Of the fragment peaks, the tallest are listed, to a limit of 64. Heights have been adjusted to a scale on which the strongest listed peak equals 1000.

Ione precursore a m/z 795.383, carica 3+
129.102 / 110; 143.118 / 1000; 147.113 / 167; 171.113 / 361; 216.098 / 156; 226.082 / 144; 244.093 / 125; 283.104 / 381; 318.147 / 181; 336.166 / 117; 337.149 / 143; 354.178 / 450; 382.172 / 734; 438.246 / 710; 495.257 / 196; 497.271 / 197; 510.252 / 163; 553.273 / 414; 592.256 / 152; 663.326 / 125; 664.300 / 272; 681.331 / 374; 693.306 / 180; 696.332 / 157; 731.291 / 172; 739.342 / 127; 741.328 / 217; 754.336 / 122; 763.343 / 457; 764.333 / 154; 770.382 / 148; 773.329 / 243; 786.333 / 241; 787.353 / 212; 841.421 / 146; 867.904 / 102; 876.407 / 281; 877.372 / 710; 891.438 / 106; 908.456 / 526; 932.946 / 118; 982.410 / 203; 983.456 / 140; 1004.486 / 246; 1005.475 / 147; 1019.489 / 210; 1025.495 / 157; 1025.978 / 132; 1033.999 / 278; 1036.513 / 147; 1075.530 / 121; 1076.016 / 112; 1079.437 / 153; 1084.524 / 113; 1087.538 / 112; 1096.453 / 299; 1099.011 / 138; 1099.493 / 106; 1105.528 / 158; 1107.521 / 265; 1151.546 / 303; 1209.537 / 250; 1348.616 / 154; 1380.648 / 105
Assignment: GLM(+15.99)TTIHAYTQDQNLQDGPHK (prob. 0.99)
Calculated monoisotopic mass: 2383.1227 Da; Cleavages seen: 15 of 20; Observed mass: 2383.127 Da; Stretches of unproven order: G1-L2, N14-L15, G18-H20
Interpreted peaks:
y1+	147.113
y4+	438.246
y5+	553.273
y6+	681.331
y8+	908.456
y9+	1036.513
y10+	1151.546
y12+	1380.648
y15++	876.407
y16++	932.946
y18++	1033.999
y19++	1107.521
b2+	171.113
b3+	318.147
b7+	770.382
b8+	841.421
b9+	1004.486
b10+	1105.528
b12+	1348.616
y1-H2O+	129.102
y6-H2O+	663.326
y6-NH3+	664.300
y8-NH3+	891.438
y9-NH3+	1019.489
y9-NH3++	510.252
y15-NH3++	867.904
y18-NH3++	1025.495
y19-NH3++	1099.011
b14-NH3++	787.353
a2+	143.118
internal-QD-CO	216.098
internal-QD	244.093

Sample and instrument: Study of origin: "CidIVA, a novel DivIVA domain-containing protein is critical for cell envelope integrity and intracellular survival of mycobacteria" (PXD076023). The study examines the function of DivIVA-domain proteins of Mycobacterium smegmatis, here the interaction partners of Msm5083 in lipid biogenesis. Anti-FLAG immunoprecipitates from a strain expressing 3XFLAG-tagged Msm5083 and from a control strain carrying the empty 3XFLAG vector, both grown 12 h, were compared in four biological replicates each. Sample details: organism: Mycobacterium smegmatis; material: cell lysate immunoprecipitate; treatment: anti-FLAG pull-down; time: 12 h growth. Proteolysis was carried out with trypsin. Mass spectrometer orbitrap, fragmentation HCD.